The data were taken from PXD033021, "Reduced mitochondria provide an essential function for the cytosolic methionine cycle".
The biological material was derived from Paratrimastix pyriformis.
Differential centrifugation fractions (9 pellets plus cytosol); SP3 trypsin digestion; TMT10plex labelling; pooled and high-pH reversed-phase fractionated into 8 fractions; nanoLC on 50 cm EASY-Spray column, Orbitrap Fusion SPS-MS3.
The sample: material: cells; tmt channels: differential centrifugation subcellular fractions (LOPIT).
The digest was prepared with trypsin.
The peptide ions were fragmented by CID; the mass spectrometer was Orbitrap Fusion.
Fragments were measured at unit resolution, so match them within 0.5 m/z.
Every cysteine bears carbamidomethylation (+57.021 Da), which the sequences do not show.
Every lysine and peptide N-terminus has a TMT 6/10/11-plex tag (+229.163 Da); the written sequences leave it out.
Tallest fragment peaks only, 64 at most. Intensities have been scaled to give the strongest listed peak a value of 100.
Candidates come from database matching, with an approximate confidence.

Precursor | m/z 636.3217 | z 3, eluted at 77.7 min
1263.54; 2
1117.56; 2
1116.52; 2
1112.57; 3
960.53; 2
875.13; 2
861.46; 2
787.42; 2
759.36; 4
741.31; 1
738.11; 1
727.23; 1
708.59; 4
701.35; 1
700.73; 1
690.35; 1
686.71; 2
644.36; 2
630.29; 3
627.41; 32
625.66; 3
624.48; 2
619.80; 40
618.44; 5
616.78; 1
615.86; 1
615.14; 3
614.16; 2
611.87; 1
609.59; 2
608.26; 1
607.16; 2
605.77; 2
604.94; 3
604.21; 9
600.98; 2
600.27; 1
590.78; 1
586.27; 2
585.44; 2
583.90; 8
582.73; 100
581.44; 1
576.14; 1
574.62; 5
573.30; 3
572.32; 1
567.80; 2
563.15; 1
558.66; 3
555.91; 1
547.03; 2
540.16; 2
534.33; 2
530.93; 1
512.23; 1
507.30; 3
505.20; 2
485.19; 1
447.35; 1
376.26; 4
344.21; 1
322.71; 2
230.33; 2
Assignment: NWGTAPYEDHMK - fairly high, 90%
Formula: C80[13C]8H129N19[15N]2O24S | Calculated mass: 1905.9449 Da | Error: -0.9 ppm | Bonds covered: 2 of 11 | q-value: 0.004 | Protein: Dipeptidyl-peptidase 4 (PAPYR_119, A0ABQ8UZB7) | Protein's organism: Paratrimastix pyriformis | Order not fixed by the main ion series: N1-H10
Labelled peaks: {"376.26": "y(1)", "507.30": "y(2)", "627.41": "y(3)-NH3"}